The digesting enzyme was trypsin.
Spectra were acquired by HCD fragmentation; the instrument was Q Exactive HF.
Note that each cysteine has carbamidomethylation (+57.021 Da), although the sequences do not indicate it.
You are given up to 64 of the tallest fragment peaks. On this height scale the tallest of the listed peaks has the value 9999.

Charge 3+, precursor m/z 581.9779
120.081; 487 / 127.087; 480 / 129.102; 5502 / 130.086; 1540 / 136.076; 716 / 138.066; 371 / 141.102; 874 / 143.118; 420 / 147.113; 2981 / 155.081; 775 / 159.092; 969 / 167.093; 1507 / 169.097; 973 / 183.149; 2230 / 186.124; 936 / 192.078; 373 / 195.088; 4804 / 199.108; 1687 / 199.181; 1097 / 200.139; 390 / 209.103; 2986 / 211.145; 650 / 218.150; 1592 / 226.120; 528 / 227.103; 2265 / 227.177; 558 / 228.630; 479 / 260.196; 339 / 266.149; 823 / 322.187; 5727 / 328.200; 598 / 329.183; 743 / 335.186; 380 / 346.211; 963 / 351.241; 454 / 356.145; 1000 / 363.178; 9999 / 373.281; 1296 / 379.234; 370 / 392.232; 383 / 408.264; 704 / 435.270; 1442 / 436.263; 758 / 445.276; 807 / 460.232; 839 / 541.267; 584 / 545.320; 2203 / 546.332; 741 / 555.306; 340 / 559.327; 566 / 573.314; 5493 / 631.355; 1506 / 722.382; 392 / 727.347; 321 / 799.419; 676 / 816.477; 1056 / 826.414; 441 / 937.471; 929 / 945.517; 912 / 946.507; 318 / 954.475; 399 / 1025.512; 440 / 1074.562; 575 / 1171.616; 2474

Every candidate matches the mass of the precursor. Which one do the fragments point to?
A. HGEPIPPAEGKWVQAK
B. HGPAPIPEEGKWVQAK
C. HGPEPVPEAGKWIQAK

HGPAPIPEEGKWVQAK (B). Number of matched b and y ions: 9 for A, 14 for B and 5 for C.

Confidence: almost certain, 99%
Interpreted peaks:
147.11  y1
218.15  y2
346.21  y3
445.28  y4
631.36  y5
816.48  y7
945.52  y8
1074.56  y9
1171.62  y10
195.09  b2
363.18  b4
460.23  b5
573.31  b6
799.42  b8
129.10  y1-H2O
130.09  y1-NH3
200.14  y2-H2O
328.20  y3-H2O
329.18  y3-NH3
555.31  b6-H2O
167.09  a2
335.19  a4
545.32  a6
127.09  int GP-CO
141.10  int PA-CO
155.08  int GP
169.10  int PA
183.15  int PI-CO
186.12  int GK
199.11  int PE-CO
211.15  int PI
226.12  int GPA
227.10  int PE
266.15  int PAP
356.15  int PEE
379.23  int PAPI
159.09  imm(W)